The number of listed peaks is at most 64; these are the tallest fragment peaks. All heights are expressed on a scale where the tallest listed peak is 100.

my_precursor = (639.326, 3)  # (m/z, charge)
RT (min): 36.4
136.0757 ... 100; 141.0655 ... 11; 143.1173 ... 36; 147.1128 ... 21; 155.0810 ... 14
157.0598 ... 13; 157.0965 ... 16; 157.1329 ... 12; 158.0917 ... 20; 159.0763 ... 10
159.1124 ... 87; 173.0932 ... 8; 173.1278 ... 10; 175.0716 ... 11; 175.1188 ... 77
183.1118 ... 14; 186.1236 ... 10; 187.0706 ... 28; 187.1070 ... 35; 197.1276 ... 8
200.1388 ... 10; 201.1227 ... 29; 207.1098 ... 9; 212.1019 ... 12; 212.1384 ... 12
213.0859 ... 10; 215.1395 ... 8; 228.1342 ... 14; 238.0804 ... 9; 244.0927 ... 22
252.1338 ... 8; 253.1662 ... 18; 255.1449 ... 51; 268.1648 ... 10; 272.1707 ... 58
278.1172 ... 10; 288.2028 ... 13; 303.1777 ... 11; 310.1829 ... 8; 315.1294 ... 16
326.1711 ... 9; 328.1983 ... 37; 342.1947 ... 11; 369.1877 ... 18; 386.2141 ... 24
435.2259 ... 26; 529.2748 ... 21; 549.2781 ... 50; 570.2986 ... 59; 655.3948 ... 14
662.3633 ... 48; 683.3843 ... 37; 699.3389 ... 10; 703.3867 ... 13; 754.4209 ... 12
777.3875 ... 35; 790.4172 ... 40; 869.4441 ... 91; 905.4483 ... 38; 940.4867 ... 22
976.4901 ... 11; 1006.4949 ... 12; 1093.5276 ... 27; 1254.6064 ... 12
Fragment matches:
175.1188 → y1
272.1707 → y2
386.2141 → y3
549.2781 → y4
662.3633 → y5
777.3875 → y6
905.4483 → y8
976.4901 → y9
570.2986 → b4
683.3843 → b5
342.1947 → b5 2+
754.4209 → b6
869.4441 → b7
435.2259 → b7 2+
940.4867 → b8
1254.6064 → b12
158.0917 → y1-NH3
255.1449 → y2-NH3
369.1877 → y3-NH3
253.1662 → b2-NH3
159.0763 → internal AD-CO
187.0706 → internal AD
200.1388 → internal NI-CO
212.1019 → internal NP
228.1342 → internal NI
244.0927 → internal GAD
315.1294 → internal DAAG
136.0757 → immonium Y
Possible sequences: {"IRE[Carbamidomethyl]NIADAAGADLYNPR": 0.35, "[Carbamidomethyl]-IRENIADAAGADLYNPR": 0.35}

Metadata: The protein sample was treated with trypsin for digestion. The data were collected using HCD fragmentation.